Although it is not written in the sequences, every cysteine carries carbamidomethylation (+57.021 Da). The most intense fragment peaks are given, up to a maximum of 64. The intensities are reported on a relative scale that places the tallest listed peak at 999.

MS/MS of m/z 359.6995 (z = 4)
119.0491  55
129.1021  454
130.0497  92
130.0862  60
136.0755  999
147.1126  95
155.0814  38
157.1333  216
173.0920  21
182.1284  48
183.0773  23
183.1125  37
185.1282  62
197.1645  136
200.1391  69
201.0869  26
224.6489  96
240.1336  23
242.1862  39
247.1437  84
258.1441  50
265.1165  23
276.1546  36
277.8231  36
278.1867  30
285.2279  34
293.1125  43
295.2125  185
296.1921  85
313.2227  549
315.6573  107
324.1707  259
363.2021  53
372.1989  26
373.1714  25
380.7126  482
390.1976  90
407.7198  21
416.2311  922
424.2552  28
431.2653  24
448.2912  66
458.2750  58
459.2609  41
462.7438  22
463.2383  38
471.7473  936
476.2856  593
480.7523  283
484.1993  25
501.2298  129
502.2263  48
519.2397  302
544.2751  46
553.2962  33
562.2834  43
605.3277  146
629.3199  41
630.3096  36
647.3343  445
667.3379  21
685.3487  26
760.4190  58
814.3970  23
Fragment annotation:
- y1-H2O, 129.1021
- y1-NH3, 130.0862
- Y immonium, 136.0755
- y1, 147.1126
- internal-AL-CO, 157.1333
- internal-EA-CO, 173.0920
- b2-H2O, 182.1284
- internal-EA-H2O, 183.0773
- b2-NH3, 183.1125
- internal-AL, 185.1282
- b2, 200.1391
- internal-EA, 201.0869
- internal-LK, 242.1862
- y2-H2O, 258.1441
- internal-YE-CO, 265.1165
- y2, 276.1546
- y7(3+), 277.8231
- a3, 285.2279
- internal-YE, 293.1125
- b3-H2O, 295.2125
- b3, 313.2227
- y5-NH3(2+), 315.6573
- y5(2+), 324.1707
- y6-NH3(2+), 372.1989
- y3-NH3, 373.1714
- y6(2+), 380.7126
- y3, 390.1976
- y7-NH3(2+), 407.7198
- y7(2+), 416.2311
- a4, 448.2912
- b4-H2O, 458.2750
- b4-NH3, 459.2609
- y8-H2O(2+), 471.7473
- b4, 476.2856
- y8(2+), 480.7523
- y4-H2O, 501.2298
- y4, 519.2397
- y9(2+), 562.2834
- b5, 605.3277
- y5-H2O, 629.3199
- y5-NH3, 630.3096
- y5, 647.3343
- y6, 760.4190
Best candidate: KALYEALKENEK 0.99
Modified residues: none
Chemical formula: C64H106N16O21
Calculated monoisotopic mass: 1434.7718 Da
Bonds covered: 10 of 11
Protein: Geminin (GMNN, O75496)
Position in protein: 108-119
Species: Homo sapiens

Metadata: Organism of origin: Homo sapiens. For digestion, trypsin was used. For these spectra the fragmentation method was HCD.